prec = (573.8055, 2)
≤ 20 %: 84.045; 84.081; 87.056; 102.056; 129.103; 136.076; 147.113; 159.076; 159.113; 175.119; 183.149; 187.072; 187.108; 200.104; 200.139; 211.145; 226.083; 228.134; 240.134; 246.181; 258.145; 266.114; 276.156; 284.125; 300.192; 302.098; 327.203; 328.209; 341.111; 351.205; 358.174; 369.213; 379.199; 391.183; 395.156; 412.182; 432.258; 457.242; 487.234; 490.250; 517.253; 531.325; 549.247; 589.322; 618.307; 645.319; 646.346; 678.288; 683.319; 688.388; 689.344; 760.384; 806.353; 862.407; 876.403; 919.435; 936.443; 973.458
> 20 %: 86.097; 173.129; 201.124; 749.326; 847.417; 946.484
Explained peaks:
* 147.113 = y1+
* 276.156 = y2+
* 391.183 = y3+
* 490.250 = y4+
* 618.307 = y5+
* 689.344 = y6+
* 760.384 = y7+
* 847.417 = y8+
* 946.484 = y9+
* 201.124 = b2+
* 300.192 = b3+
* 129.103 = y1-H2O+
* 258.145 = y2-H2O+
* 369.213 = b4-H2O+
* 173.129 = a2+
* 159.076 = internal SA
* 159.113 = internal VS-CO
* 187.108 = internal VS
* 200.104 = internal AQ
* 200.139 = internal QV-CO
* 228.134 = internal QV
* 358.174 = internal SAAQ
* 84.045 = imm(E-H2O)
* 84.081 = imm(K-NH3)
* 86.097 = imm(L/I)
* 102.056 = imm(E)
Likeliest peptide: SIVSAAQVDEK - almost certain
Molecular formula: C48H83N13O19
Theoretical neutral mass: 1145.5928 Da
Matched intensity: 65%
Another precursor seems to contribute: EGPLAEENMR/2 at m/z 573.27, with y1+ 175.119, b2+ 187.072, b3+ 284.125, y4+ 549.247, y5+ 678.288, y6+ 749.326, y7+ 862.407

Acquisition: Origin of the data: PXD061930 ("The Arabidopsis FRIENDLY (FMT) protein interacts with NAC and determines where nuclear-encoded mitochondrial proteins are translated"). The analysed material came from Arabidopsis thaliana. The enzyme used for digestion was trypsin. The spectra were recorded on Q Exactive Plus.